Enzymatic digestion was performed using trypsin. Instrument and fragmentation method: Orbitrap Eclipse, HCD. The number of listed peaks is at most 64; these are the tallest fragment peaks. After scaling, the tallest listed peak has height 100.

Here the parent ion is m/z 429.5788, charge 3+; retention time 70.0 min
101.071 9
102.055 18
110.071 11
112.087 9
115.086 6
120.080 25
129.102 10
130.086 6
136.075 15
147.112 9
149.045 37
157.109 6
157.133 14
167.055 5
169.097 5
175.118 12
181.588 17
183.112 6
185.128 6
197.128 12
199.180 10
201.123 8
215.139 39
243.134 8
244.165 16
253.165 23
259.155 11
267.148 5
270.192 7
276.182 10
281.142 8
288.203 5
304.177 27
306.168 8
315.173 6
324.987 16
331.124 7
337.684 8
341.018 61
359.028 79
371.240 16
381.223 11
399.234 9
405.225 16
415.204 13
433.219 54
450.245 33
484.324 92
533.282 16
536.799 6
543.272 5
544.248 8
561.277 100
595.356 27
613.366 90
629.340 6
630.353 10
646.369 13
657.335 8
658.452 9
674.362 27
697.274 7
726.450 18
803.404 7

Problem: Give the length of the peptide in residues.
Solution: The peptide is 10 residues long.

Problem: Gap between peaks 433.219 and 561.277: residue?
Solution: gap=128.058; residue=glutamine (Q); residue mass=128.059

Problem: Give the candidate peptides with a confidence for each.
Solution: RFEQLELRPV
Confidence: near certain

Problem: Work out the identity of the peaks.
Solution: Imm-Q = 101.071 | Imm-E = 102.055 | Imm-R-NH3 = 112.087 | Imm-F = 120.080 | y2-H2O = 197.128 | y2 = 215.139 | int LE = 243.134 | int LR = 270.192 | a2 = 276.182 | b4++ = 281.142 | b2 = 304.177 | b5++ = 337.684 | y3 = 371.240 | int ELR-H2O = 381.223 | int ELR = 399.234 | a3 = 405.225 | b3-H2O = 415.204 | b3 = 433.219 | y4 = 484.324 | a4 = 533.282 | b8++ = 536.799 | b4-H2O = 543.272 | b4-NH3 = 544.248 | b4 = 561.277 | y5-H2O = 595.356 | y5 = 613.366 | a5 = 646.369 | b5-NH3 = 657.335 | b5 = 674.362 | y6 = 726.450 | b6 = 803.404

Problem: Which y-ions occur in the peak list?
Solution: y2, y3, y4, y5 and y6.

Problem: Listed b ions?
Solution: b2, b3, b4, b5, b6 and b8.

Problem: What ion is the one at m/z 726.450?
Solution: m/z 726.450 is y6: the last 6 residues (LELRPV), charge 1+.

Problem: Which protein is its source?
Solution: Complement C4-A (C4A, P0C0L4), residues 845 to 854 (other genes whose proteins hold it: 1).